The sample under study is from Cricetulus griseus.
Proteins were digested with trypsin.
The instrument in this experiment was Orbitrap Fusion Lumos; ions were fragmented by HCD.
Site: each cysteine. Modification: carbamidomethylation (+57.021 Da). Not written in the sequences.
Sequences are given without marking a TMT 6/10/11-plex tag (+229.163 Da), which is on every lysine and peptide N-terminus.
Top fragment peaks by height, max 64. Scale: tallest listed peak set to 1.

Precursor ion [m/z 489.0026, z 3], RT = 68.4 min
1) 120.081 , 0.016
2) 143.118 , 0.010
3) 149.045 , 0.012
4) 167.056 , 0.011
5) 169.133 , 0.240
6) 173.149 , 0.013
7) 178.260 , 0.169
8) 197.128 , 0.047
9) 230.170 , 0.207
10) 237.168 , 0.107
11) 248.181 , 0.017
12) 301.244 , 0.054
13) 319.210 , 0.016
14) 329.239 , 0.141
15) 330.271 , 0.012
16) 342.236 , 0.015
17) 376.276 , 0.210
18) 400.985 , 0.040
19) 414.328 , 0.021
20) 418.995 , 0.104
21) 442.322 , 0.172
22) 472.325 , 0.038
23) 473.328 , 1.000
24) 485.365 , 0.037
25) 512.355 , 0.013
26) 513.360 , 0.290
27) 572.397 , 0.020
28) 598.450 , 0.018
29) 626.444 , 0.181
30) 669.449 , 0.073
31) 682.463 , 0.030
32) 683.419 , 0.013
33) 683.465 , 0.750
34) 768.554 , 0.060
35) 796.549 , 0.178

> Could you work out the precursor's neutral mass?
(m/z − 1.00728) × 3 = 1463.986 Da.

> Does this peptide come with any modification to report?
No reportable modification.

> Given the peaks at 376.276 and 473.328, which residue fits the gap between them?
A difference of 97.052 is observed; it matches proline (P), residue mass 97.053.

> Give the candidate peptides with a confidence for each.
VIALGLPVPK, probability 99%

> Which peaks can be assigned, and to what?
m/z 169.133: internal PV-CO
m/z 197.128: internal PV
m/z 230.170: intact tag
m/z 237.168: y2²⁺
m/z 301.244: a1
m/z 329.239: b1
m/z 376.276: y1
m/z 414.328: a2
m/z 442.322: b2
m/z 473.328: y2
m/z 485.365: a3
m/z 513.360: b3
m/z 572.397: y3
m/z 598.450: a4
m/z 626.444: b4
m/z 669.449: y4
m/z 683.465: b5
m/z 768.554: a6
m/z 796.549: b6

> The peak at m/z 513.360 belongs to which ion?
Peak at m/z 513.360, assigned b3: the first 3 residues (VIA), charge 1+.

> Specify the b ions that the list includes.
b1, b2, b3, b4, b5 and b6.

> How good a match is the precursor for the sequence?
The error is +1.0 ppm, given a calculated m/z of 489.0021.

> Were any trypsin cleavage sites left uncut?
Zero missed sites.